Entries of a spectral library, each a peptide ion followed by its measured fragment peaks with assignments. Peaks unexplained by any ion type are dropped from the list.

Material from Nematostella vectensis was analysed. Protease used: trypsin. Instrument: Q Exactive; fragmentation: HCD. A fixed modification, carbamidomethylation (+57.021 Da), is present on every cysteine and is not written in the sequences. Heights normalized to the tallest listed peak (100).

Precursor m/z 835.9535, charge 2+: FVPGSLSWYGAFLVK
(120.081, 100%) <F immonium>
(129.102, 42%) <y1-H2O>
(130.086, 17%) <y1-NH3>
(136.076, 55%) <Y immonium>
(147.113, 30%) <y1>
(159.092, 29%) <W immonium>
(219.149, 44%) <a2>
(224.103, 14%) <int. PGS-H2O>
(242.113, 41%) <int. PGS>
(246.181, 16%) <y2>
(247.145, 10%) <b2>
(355.197, 13%) <int. PGSL>
(359.266, 8%) <y3>
(442.231, 10%) <int. PGSLS>
(506.335, 10%) <y4>
(634.393, 21%) <y6>
(703.876, 11%) <y13-H2O++>
(712.881, 58%) <y13++>
(713.384, 60%) <y13++ M+1>
(797.460, 25%) <y7>
(983.536, 18%) <y8>
(1070.567, 33%) <y9>
(1327.712, 13%) <y12>
(1424.759, 16%) <y13>
(1425.760, 19%) <y13 M+1>
How sure: very high, 99%

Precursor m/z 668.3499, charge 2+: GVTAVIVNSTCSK
(129.102, 46%) <a2>
(130.086, 6%) <y1-NH3>
(145.097, 9%) <int. TA-CO>
(147.112, 12%) <y1>
(157.097, 23%) <b2>
(171.113, 6%) <int. AV>
(173.092, 22%) <int. TA>
(185.165, 9%) <int. VI-CO>
(213.159, 10%) <int. VI>
(234.144, 8%) <y2>
(240.134, 40%) <b3-H2O>
(258.145, 33%) <b3>
(272.160, 25%) <int. VTA>
(301.186, 7%) <a4>
(311.171, 60%) <b4-H2O>
(329.182, 45%) <b4>
(394.176, 23%) <y3>
(400.255, 16%) <a5>
(410.239, 11%) <b5-H2O>
(428.250, 30%) <b5>
(495.221, 16%) <y4>
(523.326, 6%) <b6-H2O>
(541.334, 9%) <b6>
(582.256, 14%) <y5>
(696.292, 48%) <y6>
(778.331, 7%) <y7-NH3>
(795.365, 66%) <y7>
(891.425, 6%) <y8-NH3>
(908.449, 100%) <y8>
(1007.516, 42%) <y9>
(1078.544, 10%) <y10>
(1179.597, 6%) <y11>
How sure: very high, 99%

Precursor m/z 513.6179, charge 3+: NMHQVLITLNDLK
(110.072, 19%) <H immonium>
(129.103, 35%) <y1-H2O>
(130.087, 11%) <y1-NH3>
(147.113, 21%) <y1>
(260.197, 33%) <y2>
(343.163, 22%) <int. LND>
(375.224, 12%) <y3>
(383.149, 23%) <b3>
(444.209, 16%) <int. TLND>
(472.241, 13%) <y4-NH3>
(489.269, 36%) <y4>
(511.208, 49%) <b4>
(602.352, 33%) <y5>
(610.277, 86%) <b5>
(703.397, 100%) <y6>
(723.360, 49%) <b6>
(816.480, 37%) <y7>
How sure: very high, 99%